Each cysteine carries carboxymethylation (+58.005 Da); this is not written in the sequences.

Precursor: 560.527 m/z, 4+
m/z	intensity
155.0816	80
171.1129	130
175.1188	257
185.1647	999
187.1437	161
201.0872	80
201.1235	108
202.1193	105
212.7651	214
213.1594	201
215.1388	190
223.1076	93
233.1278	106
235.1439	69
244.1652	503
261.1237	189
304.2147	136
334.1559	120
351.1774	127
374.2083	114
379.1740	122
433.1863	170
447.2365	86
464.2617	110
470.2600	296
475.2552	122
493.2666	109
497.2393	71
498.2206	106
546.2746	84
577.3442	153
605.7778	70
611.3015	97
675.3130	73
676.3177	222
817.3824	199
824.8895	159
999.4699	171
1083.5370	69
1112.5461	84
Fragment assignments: 175.1188 y1 +R | 433.1863 y3 +PC | 546.2746 y4 +L | 675.3130 y5 +E | 817.3824 y7 +AA | 824.8895 y15++ | 676.3177 y19+++ | 213.1594 b2 +VI | 185.1647 a2 | 379.1740 internal GPSH
Top hit: VIGPSHPIQALVGDAAELPCR, carrying a calcium ion in place of two protons (+37.947 Da) at an undetermined site (40%)
Measured neutral mass: 2238.079 Da

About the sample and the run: Organisms in this study: Callithrix jacchus and Mus musculus. Postsynaptic density purified by differential and sucrose gradient centrifugation; reduction, carboxymethylation, desalting, trypsin digestion; nano-LC C18 250 min gradient on Q Exactive HF-X, positive mode, top-10 data-dependent acquisition, label-free quantification. The sample: health: normal; time: adult; extract: postsynaptic density fraction. The protease here was trypsin. Instrument: Q Exactive HF-X; fragmentation: HCD.